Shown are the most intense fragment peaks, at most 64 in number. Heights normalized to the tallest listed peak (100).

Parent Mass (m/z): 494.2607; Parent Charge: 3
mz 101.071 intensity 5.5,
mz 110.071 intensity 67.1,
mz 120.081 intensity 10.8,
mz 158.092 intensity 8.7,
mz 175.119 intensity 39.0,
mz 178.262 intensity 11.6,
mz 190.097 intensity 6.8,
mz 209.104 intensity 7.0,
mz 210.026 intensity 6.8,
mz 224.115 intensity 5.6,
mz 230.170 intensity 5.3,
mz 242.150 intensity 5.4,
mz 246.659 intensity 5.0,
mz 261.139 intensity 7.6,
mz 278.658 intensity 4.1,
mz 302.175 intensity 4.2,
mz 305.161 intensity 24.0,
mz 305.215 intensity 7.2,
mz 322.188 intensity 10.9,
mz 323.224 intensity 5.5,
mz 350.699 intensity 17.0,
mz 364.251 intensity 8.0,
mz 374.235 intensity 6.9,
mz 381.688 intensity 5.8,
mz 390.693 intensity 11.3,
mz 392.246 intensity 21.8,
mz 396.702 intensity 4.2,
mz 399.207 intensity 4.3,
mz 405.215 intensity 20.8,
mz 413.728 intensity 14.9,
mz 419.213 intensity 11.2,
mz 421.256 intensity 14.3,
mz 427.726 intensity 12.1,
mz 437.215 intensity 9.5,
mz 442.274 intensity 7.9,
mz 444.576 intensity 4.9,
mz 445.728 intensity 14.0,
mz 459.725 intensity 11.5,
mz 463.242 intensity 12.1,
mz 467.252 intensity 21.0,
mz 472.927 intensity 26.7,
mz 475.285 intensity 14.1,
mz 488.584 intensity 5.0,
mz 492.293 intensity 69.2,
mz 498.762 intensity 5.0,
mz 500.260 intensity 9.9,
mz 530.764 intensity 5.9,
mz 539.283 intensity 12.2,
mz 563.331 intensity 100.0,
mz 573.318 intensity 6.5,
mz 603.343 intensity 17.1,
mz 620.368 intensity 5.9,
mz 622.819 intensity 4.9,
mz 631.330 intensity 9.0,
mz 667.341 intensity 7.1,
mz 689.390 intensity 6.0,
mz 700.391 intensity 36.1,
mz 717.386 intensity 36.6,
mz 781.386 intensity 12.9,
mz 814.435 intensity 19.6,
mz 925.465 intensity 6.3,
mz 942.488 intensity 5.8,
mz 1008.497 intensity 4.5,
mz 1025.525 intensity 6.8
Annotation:
563.33: y5
492.29: y4
110.07: immonium H
175.12: y1
717.39: b4-CH4SO
700.39: y6
472.93: precursor-CH4SO+++
305.16: y2-NH3
392.25: b1
814.44: y7
603.34: b3-CH4SO
350.70: y6++
421.26: y3
475.29: b2-CH4SO
781.39: b4
539.28: b2
459.73: b5++
322.19: y2
120.08: immonium F
158.09: y1-NH3
364.25: a1
305.22: cleaved tag
667.34: b3
209.10: internal HA
1025.53: y9-CH4SO
925.47: y8-NH3
530.76: b7++
942.49: y8
101.07: immonium Q
242.15: internal AAV
488.58: precursor-NH3+++
399.21: y7-NH3++
Peptide matches:
1. (+304.21)-SM(+15.99)QNHAAVFR - almost certain
Modifications: a TMTpro tag on the N-terminus and oxidation on M2
Calculated monoisotopic mass: 1479.7577 Da
Error: +1.7 ppm
Intensity explained: 70%
Cleavages seen: 9 of 9
Species: Mus musculus
Order taken from the database: none

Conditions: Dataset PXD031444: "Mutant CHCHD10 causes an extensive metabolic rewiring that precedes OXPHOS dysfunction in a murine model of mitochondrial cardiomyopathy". Sample source (organism): Mus musculus. The sample: material: heart. Digestion was done with trypsin. Acquisition details: instrument Orbitrap Fusion Lumos, fragmentation HCD.